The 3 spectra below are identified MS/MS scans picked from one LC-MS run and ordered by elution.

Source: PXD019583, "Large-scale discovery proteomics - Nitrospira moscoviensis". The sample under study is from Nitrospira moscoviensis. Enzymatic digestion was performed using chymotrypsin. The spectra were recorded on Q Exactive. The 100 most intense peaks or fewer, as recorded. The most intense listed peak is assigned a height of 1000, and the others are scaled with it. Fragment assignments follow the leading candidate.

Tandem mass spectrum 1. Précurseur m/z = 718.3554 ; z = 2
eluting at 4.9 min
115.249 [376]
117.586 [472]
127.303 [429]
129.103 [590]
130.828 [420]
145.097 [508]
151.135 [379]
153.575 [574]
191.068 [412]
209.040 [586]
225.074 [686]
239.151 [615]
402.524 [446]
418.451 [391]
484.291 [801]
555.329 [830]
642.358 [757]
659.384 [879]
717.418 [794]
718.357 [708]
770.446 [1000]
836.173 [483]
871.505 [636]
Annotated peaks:
ion	m/z
y2 +GD	191.068
b4	484.291
b5 +A	555.329
b6 +S	642.358
b7 +K	770.446
b8 +T	871.505
b2-NH3	239.151
prec++	718.357
First choice: VREVASKTSDTAGD
Est. probability: 90%
Other contenders: none found
Precursor mass error: +0.8 ppm
Source protein: Chaperonin GroEL (groEL, A0A0K2G9S5)
Taxon: Nitrospira moscoviensis
Neutral mass: 1434.696 Da
Stretches of unproven order: V1-V4, S9-A12, G13-D14

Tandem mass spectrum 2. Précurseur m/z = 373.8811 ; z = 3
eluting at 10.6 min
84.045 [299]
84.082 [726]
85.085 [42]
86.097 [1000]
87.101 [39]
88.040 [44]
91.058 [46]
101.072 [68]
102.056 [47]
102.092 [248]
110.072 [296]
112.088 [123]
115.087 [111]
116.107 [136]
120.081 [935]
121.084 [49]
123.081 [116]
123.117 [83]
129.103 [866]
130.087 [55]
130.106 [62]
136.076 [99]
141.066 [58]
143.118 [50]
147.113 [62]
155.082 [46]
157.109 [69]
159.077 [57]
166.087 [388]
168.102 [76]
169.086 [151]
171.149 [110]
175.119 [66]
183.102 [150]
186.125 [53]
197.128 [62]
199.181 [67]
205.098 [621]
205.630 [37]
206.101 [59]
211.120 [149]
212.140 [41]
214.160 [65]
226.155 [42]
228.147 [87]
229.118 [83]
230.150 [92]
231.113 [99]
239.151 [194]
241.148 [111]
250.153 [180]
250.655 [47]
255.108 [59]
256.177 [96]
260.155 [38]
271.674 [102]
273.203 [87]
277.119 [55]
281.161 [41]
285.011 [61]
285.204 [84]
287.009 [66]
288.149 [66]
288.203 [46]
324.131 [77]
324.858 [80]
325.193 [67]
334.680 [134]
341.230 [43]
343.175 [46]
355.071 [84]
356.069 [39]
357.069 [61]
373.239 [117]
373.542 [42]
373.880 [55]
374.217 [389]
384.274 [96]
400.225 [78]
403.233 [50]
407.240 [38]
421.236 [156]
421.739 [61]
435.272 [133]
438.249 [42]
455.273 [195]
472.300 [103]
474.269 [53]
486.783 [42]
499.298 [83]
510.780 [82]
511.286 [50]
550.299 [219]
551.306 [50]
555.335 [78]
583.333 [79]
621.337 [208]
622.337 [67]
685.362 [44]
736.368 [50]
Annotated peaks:
ion	m/z
y1 +F	166.087
y3 +RL	435.272
y4 +D	550.299
y5 +A	621.337
y6 +N[Deamidated]	736.368
y8++ +RK	510.780
b2 +VR	256.177
b3 +K	384.274
b4 +N[Deamidated]	499.298
b4++	250.153
b6 +AD	685.362
b7++ +R	421.236
b2-NH3	239.151
b4-H2O++	241.148
prec+++	373.880
ADR internal	343.175
immonium K-NH3	84.082
immonium L/I	86.097
immonium D	88.040
immonium R-NH3	112.088
immonium F	120.081
immonium K-NH3 13C	85.085
immonium L/I 13C	87.101
immonium F 13C	121.084
b4++ 13C	250.655
b7++ 13C	421.739
y8++ 13C	511.286
y4 13C	551.306
y5 13C	622.337
First choice: VRKN[Deamidated]ADRLF
Est. probability: 99%
Other contenders: none found
Precursor mass error: +1.6 ppm
Source protein: Lipoprotein (NITMOv2_3178, A0A0K2GG27)
Taxon: Nitrospira moscoviensis
Neutral mass: 1118.621 Da
Stretches of unproven order: none

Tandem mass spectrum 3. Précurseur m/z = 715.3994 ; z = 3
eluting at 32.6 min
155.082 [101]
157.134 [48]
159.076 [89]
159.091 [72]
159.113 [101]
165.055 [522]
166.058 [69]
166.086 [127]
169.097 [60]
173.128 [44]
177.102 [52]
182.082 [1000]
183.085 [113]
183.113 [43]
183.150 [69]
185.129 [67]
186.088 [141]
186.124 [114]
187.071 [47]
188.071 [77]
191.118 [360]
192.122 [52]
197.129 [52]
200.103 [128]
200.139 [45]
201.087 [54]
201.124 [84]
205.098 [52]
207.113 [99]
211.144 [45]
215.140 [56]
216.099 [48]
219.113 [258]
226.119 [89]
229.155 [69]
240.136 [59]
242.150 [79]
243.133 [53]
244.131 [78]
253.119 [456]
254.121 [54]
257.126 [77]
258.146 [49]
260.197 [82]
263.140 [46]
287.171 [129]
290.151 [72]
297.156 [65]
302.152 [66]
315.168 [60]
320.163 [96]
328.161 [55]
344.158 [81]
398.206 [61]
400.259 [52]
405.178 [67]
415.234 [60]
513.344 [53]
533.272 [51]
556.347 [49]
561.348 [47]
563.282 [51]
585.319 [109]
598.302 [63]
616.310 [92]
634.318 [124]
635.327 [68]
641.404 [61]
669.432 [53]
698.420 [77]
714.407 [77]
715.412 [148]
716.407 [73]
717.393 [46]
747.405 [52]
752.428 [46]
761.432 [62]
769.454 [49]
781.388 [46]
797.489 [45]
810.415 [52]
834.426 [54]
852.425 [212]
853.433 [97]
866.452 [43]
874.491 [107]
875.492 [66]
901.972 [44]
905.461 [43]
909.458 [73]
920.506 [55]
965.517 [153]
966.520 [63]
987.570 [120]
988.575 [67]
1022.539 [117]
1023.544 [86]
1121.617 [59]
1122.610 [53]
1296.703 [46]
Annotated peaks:
ion	m/z
y1 +Y	182.082
y2 +A	253.119
b2 +AF	219.113
b3 +A	290.151
b4 +D	405.178
b5 +K	533.272
b6 +T	634.318
b7 +F	781.388
b8 +A	852.425
b9 +I	965.517
b10 +G	1022.539
b11 +V	1121.617
b6-H2O	616.310
b8-H2O	834.426
a2	191.118
GAA internal	200.103
GVT-H2O internal	240.136
AIG internal	242.150
QGA internal	257.126
GVT internal	258.146
TGK internal	287.171
TFA-H2O internal	302.152
ADK internal	315.168
TFA internal	320.163
QGAA internal	328.161
TGKI internal	400.259
y1 13C	183.085
a2 13C	192.122
y2 13C	254.121
b6 13C	635.327
b8 13C	853.433
b9 13C	966.520
b10 13C	1023.544
First choice: AFADKTFAIGVTGKIIQGAAY isolated at M+2
Est. probability: 90%
Other contenders: none found
Source protein: PorV/PorQ family protein (NITMOv2_2288, A0A0K2GCV8)
Taxon: Nitrospira moscoviensis
Neutral mass: 2143.176 Da (M+2 peak)
Stretches of unproven order: A1-F2, T12-A19